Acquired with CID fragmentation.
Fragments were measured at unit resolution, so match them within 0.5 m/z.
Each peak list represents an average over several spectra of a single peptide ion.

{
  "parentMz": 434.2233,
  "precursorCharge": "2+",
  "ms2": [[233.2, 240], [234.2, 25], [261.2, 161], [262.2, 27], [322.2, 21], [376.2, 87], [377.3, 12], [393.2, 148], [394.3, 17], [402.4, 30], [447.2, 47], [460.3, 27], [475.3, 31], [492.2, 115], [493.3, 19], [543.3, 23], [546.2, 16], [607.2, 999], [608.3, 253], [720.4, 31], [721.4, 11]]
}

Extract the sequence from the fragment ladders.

At charge 2+, a precursor m/z of 434.2233 gives a neutral mass of 866.432 Da.

Start at 19.018 (water plus a proton) and follow the y series from the C-terminus:
y2 322.2: +303.2 = maybe F + R, or M(+15.99) + R; order not shown
y3 393.2: +71.0 = A
y4 492.2: +99.0 = V
y5 607.2: +115.0 = D
y6 720.4: +113.2 = L/I
The last y ion falls 147.0 short of MH+, which corresponds to F

b series, reading in from the N-terminus, initial value a proton (1.007):
b2 261.2: +260.2 = maybe E + M, or F + L/I, or L/I + M(+15.99), or P + Y; order not shown
b3 376.2: +115.0 = D
b4 475.3: +99.1 = V
The whole peptide (MH+ - H2O) lies 374.1 above the last b ion, matching a gap, not read here

So far the sequence reads FLDVA{303.2}, with masses in place of the unread parts. Mass does not tell L from I, so L stands for either.

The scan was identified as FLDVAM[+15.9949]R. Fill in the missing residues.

The gap of 303.2 is M[+15.9949]R, calculated 303.137.
Peptide mass: 866.432 Da (calculated).

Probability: 99%
Fragment matches:
mz,ion
233.2,a2
261.2,b2
322.2,y2
376.2,b3
377.3,b3 isotope
393.2,y3
394.3,y3 isotope
447.2,a4
475.3,b4
492.2,y4
493.3,y4 isotope
607.2,y5
608.3,y5 isotope
720.4,y6
721.4,y6 isotope